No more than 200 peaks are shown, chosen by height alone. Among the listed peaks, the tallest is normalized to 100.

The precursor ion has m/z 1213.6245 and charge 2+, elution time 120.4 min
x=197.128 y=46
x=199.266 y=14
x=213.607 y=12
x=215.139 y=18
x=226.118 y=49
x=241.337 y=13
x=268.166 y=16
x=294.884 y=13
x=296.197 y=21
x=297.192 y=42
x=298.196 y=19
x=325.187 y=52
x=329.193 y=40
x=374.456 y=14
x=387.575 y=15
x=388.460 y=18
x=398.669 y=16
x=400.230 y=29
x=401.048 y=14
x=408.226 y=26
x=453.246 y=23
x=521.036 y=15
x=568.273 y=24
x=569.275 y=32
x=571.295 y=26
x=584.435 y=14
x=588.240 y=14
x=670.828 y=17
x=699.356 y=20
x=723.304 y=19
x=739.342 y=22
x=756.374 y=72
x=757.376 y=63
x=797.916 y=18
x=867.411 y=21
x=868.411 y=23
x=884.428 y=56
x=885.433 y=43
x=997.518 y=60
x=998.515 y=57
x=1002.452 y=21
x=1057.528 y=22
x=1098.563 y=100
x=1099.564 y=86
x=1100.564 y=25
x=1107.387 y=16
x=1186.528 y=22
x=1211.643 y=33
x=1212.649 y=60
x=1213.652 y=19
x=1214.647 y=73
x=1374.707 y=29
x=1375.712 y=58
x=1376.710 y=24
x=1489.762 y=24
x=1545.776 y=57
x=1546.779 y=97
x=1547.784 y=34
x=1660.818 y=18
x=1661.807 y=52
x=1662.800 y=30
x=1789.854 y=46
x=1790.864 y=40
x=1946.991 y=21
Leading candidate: ITVPAGVQDGNYLTLQGQGNAGPR, 99%
Modifications: none; Matched intensity: 59%; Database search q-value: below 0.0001; Protein match: Chaperone protein DnaJ (dnaJ, Q8KCD8); Protein positions: 245-268; Precursor neutral mass: 2425.234 Da; Residues the ladder does not order: I1-T2, V3-Q8, G10-N11, G19-N20, G22-R24
Fragment matches: 1098.563 [y11], 1546.779 [y15 13C], 1099.564 [y11 13C], 756.374 [y8], 757.376 [y8 13C], 997.518 [y10], 1545.776 [y15], 998.515 [y10 13C], 884.428 [y9], 325.187 [internal VPAG], 226.118 [internal PAG], 197.128 [b2-H2O], 885.433 [y9 13C], 329.193 [y3], 1547.784 [y15 13C2], 1211.643 [y12], 400.230 [y4], 1374.707 [y13], 571.295 [y6], 1100.564 [y11 13C2], 568.273 [internal PAGVQD], 453.246 [internal PAGVQ], 868.411 [y9-NH3 13C], 739.342 [y8-NH3], 296.197 [b3-H2O], 867.411 [y9-NH3], 699.356 [y7], 215.139 [b2], 1660.818 [y16], 268.166 [internal VPA]

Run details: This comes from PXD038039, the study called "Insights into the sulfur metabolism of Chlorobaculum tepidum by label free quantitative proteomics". The sample originates from Chlorobaculum tepidum TLS. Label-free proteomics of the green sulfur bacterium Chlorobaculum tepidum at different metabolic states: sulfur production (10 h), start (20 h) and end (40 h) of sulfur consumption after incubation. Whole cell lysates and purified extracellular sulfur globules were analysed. Sample details: material: whole cell lysate; time: 20 hours post incubation. Proteolysis was carried out with trypsin. For these spectra the fragmentation method was HCD.